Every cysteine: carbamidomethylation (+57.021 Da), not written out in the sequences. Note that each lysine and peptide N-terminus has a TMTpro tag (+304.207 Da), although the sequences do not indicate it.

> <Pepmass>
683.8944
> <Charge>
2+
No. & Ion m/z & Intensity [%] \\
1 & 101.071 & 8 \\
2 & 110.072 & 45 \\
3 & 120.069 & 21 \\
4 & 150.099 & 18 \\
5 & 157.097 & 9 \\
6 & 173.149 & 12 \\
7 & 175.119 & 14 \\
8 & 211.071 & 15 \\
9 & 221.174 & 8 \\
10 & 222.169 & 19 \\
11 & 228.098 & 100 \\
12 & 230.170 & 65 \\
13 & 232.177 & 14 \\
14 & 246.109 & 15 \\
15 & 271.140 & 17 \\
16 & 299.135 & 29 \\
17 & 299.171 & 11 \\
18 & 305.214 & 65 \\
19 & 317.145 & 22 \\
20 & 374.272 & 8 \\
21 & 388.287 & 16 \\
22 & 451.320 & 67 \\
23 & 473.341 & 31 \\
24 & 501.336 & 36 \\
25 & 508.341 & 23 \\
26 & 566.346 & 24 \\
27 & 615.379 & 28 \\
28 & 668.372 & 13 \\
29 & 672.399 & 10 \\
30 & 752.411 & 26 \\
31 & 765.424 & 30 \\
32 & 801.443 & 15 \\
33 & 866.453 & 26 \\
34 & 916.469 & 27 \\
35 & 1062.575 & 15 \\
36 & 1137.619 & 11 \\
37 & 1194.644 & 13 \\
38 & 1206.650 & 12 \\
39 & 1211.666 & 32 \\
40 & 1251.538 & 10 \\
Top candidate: PVNGEDK, very high, 98%
Formula: C47[13C]14H101N11[15N]4O19; Precursor mass error: -0.5 ppm; Explained intensity: 39%; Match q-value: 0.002; Organism: Homo sapiens; Neutral mass: 1365.774 Da
What each peak is:
451.320,y1
566.346,y2
752.411,y4
866.453,y5
501.336,b2
615.379,b3
672.399,b4
801.443,b5
916.469,b6
374.272,a1
473.341,a2
271.140,int(VNG)
305.214,tag ion

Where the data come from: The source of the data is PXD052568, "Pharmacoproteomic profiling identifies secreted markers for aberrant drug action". Species: Homo sapiens. Conditions of this sample: strain: HepaRG. Digestion protease: trypsin.